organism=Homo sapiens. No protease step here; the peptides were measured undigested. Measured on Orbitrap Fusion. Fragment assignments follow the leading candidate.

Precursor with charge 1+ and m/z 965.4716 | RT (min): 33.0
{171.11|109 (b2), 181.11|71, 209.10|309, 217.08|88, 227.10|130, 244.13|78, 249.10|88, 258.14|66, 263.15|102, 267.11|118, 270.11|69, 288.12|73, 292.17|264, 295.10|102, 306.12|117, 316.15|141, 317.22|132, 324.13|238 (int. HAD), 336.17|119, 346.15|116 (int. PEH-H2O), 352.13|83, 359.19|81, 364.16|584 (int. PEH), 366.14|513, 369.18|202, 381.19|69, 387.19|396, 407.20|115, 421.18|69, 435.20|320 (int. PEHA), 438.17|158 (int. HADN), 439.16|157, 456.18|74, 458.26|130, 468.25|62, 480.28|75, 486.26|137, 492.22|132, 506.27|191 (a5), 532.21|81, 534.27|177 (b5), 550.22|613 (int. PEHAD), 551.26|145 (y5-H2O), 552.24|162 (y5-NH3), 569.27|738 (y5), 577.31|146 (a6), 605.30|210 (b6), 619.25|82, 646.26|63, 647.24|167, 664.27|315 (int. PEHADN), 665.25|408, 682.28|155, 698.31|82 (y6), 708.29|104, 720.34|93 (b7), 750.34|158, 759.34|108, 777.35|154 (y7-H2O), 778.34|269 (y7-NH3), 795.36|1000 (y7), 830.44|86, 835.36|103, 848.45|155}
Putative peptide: GIPEHADNL
Match confidence: very high
Mass error: +3.0 ppm | Intensity explained: 49% | Backbone bonds with an ion: 6 of 8 | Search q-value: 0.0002 | Species: Homo sapiens